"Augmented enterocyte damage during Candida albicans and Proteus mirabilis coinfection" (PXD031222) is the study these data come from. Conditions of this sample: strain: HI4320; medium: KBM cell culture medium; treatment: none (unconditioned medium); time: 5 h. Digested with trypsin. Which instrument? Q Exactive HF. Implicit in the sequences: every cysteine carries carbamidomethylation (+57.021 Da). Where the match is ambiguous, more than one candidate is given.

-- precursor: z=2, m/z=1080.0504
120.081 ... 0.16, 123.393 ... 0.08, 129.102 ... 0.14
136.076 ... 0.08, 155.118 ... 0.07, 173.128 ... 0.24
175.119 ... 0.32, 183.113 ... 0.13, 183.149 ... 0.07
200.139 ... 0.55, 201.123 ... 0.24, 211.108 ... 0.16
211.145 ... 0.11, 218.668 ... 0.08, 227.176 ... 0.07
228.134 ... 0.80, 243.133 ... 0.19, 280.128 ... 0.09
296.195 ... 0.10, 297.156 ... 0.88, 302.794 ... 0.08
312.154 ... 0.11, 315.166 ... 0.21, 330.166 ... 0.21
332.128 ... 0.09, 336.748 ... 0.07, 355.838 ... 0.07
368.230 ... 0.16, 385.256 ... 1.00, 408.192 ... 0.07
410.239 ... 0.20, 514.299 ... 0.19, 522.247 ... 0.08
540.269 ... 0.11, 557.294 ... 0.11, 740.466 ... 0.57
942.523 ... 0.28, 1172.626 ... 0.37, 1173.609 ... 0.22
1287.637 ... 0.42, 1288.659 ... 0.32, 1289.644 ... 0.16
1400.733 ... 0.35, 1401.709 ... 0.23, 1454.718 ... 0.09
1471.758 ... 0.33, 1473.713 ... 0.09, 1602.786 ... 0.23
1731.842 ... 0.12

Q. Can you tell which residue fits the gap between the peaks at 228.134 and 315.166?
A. The distance between the peaks is 87.032, which fits the residue mass of serine (S), 87.032.

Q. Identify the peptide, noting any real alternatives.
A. NLSLEMAIDTESDLLEPLR
Confidence: high, 99%

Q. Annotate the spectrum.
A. 385.26 y3 | 297.16 b3-H2O | 228.13 b2 | 740.47 y6 | 200.14 a2 | 1287.64 y11 | 1172.63 y10 | 1400.73 y12 | 1471.76 y13 | 175.12 y1 | 942.52 y8 | 201.12 int(LS) | 173.13 int(LS-CO) | 1602.79 y14 | 315.17 b3 | 330.17 int(SLE) | 410.24 b4-H2O | 243.13 int(LE) | 514.30 y4 | 211.11 b2-NH3 | 368.23 y3-NH3 | 183.11 int(LS-H2O) | 1731.84 y15 | 557.29 b5 | 312.15 int(SLE-H2O) | 540.27 b5-NH3 | 211.15 int(PL) | 332.13 int(EMA) | 1454.72 y13-NH3 | 183.15 int(PL-CO) | 227.18 int(LL)